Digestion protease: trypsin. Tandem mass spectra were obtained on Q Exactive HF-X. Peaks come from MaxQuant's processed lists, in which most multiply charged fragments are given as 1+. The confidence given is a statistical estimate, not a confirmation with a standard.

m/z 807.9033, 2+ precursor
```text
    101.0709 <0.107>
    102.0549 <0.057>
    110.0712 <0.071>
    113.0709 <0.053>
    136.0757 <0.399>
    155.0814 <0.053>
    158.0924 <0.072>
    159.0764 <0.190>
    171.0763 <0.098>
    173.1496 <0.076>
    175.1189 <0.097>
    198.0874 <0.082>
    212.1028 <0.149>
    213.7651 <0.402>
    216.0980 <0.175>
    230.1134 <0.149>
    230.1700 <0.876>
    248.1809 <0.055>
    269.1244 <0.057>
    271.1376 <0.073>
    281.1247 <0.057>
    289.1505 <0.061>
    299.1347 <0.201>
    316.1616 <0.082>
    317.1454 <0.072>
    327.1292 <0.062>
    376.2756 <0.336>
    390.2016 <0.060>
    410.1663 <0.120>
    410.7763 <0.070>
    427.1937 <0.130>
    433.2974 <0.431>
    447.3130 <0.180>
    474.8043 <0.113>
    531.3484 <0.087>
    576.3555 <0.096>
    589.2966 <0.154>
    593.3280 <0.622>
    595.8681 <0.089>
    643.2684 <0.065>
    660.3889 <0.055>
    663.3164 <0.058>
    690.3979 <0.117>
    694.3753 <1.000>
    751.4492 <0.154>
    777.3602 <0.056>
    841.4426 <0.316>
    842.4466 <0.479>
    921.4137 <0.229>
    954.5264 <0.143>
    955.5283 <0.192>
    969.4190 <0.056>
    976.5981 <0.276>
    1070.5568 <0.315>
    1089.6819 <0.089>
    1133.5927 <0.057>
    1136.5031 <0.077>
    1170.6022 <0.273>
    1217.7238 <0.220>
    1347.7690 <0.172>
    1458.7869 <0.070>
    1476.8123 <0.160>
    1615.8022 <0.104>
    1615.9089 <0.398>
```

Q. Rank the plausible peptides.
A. TGGTQTDLFTC[+57.0215]GK[+229.1629]
Conf.: firm

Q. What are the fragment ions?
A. y4 694.3753, cleaved tag 230.1700, y3 593.3280, y2 433.2974, y1 376.2756, y5 841.4426, y8 1170.6022, b4-H2O 299.1347, b2 159.0764, b3 216.0980, y6 954.5264, b5-H2O 427.1937, imm. Q 101.0709, b3-H2O 198.0874, b4 317.1454, b7-H2O 643.2684, a4 289.1505

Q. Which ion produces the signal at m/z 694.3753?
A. The ion y4 gives the peak at m/z 694.3753; it corresponds to the last 4 residues (TCGK), charge 1+.

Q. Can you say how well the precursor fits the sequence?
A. theoretical_mz=807.9034; error=-0.1 ppm.